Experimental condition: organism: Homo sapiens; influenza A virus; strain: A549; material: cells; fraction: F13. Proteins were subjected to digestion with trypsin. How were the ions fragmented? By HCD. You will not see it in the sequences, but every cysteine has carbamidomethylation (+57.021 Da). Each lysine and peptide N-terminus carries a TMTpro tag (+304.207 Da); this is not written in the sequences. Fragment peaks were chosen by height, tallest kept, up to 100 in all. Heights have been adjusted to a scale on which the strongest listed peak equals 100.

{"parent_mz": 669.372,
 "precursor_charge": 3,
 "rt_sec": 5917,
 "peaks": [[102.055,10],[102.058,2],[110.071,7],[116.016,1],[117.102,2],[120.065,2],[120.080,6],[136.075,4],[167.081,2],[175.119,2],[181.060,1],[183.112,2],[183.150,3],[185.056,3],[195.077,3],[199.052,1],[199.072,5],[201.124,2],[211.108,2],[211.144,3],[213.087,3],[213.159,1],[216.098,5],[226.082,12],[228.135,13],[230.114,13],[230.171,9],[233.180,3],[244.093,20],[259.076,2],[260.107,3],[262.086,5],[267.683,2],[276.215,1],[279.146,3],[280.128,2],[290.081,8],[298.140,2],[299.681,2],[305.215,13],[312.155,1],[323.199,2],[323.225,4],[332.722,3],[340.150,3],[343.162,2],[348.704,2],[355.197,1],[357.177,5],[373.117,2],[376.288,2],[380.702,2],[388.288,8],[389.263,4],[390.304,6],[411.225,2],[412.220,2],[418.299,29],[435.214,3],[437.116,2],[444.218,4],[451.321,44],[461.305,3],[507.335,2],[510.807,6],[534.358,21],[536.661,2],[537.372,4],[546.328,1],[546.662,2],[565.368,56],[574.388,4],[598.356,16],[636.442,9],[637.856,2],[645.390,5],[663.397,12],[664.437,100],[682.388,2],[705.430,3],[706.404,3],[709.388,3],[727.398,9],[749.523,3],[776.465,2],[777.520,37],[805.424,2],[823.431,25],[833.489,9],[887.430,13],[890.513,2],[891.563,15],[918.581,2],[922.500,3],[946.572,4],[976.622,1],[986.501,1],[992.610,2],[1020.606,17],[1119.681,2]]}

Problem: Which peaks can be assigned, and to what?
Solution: 451.321 y1, 598.356 y2, 299.681 y2^2, 727.398 y3, 887.430 y4, 444.218 y4^2, 986.501 y5, 418.299 b1, 565.368 b2, 664.437 b3, 777.520 b4, 891.563 b5, 1020.606 b6, 1119.681 b7, 534.358 y2-CH4SO, 267.683 y2-CH4SO^2, 663.397 y3-CH4SO, 709.388 y3-H2O, 355.197 y3-H2O^2, 823.431 y4-CH4SO, 412.220 y4-CH4SO^2, 435.214 y4-H2O^2, 922.500 y5-CH4SO, 390.304 a1, 537.372 a2, 636.442 a3, 749.523 a4, 992.610 a6, 213.159 internal VI, 216.098 internal NE-CO, 226.082 internal NE-H2O, 228.135 internal IN, 244.093 internal NE, 260.107 internal VC, 262.086 internal CE-CO, 290.081 internal CE, 343.162 internal NEV, 357.177 internal INE, 437.116 internal CEM(ox), 102.055 immonium E, 120.080 immonium F, 305.215 tag ion

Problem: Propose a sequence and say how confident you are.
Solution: LFVINEVCEM(ox)K
Certainty: very strong, 99%

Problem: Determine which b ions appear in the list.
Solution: b1, b2, b3, b4, b5, b6 and b7.